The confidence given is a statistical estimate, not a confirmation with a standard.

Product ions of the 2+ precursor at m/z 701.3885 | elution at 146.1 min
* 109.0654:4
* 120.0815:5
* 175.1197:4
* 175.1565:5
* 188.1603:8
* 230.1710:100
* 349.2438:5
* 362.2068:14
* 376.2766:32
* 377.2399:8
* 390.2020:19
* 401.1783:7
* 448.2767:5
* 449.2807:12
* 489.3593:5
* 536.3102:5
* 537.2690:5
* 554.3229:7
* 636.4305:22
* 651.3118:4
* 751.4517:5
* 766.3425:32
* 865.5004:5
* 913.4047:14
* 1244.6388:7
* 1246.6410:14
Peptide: (+229.16)-C(+57.02)FNDFIK(+229.16)
Est. probability: 0.99
Modifications: a TMT 6/10/11-plex tag on the N-terminus, carbamidomethylation on C1 and a TMT 6/10/11-plex tag on K7
Monoisotopic mass: 1400.7528 Da
Backbone bonds with an ion: 6 of 6
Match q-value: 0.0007
Protein match: Large neutral amino acids transporter small subunit 2 (Slc7a8, Q9QXW9)
Organism: Mus musculus
Measured neutral mass: 1400.762 Da
Order not fixed by the main ion series: none
Annotated peaks:
imm. F: 120.0815
intact tag: 230.1710
a1: 362.2068
y1: 376.2766
b1: 390.2020
y2: 489.3593
b2: 537.2690
y3: 636.4305
b3: 651.3118
y4: 751.4517
b4: 766.3425
y5: 865.5004
b5: 913.4047

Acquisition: Sample: Mus musculus. Experimental condition: material: pancreatic islets; extract: acyl-RAC palmitoylated protein enrichment. Proteolytic enzyme: trypsin. Spectra from Q Exactive HF.